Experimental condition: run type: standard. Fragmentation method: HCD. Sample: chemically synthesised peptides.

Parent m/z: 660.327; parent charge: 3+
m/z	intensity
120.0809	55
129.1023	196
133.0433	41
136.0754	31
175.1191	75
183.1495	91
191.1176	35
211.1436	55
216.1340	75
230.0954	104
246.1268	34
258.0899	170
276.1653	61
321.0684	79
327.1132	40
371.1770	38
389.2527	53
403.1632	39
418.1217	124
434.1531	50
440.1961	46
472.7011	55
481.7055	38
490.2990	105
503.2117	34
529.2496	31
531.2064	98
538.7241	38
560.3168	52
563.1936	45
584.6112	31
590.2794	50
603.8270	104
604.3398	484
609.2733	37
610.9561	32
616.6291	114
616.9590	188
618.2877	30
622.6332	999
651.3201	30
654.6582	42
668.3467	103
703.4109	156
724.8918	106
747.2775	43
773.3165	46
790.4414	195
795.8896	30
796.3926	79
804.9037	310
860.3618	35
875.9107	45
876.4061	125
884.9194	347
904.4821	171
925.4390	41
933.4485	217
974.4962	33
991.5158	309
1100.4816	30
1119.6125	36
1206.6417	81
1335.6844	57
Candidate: IPC[+57.0215]C[+57.0215]IESKSNSVNTITR, 99%
Modified residues: carbamidomethylation on C3 and carbamidomethylation on C4
Elemental formula: C80H139N25O29S2
Cleavages seen: 16 of 16
Precursor neutral mass: 1977.959 Da
Peak labels: imm C(cam) = 133.04, y1 = 175.12, a2 = 183.15, b2 = 211.14, int SK = 216.13, int PC[+57.0215]-CO = 230.10, int PC[+57.0215] = 258.09, y2 = 276.17, int C[+57.0215]C[+57.0215] = 321.07, b3 = 371.18, y3 = 389.25, int C[+57.0215]IE = 403.16, int PC[+57.0215]C[+57.0215] = 418.12, int C[+57.0215]C[+57.0215]I = 434.15, y4 = 490.30, a4 = 503.21, b9-H2O++ = 529.25, b4 = 531.21, y10++ = 560.32, int C[+57.0215]C[+57.0215]IE = 563.19, y15+++ = 590.28, y11++ = 603.83, y5 = 604.34, y16+++ = 622.63, parent-NH3+++ = 654.66, y12++ = 668.35, y6 = 703.41, y13++ = 724.89, int PC[+57.0215]C[+57.0215]IES = 747.28, y7 = 790.44, y14-H2O++ = 795.89, y14-NH3++ = 796.39, y14++ = 804.90, b7 = 860.36, y15-H2O++ = 875.91, y15-NH3++ = 876.41, y15++ = 884.92, y8 = 904.48, y16++ = 933.45, y9-NH3 = 974.50, y9 = 991.52, y10 = 1119.61, y11 = 1206.64, y12 = 1335.68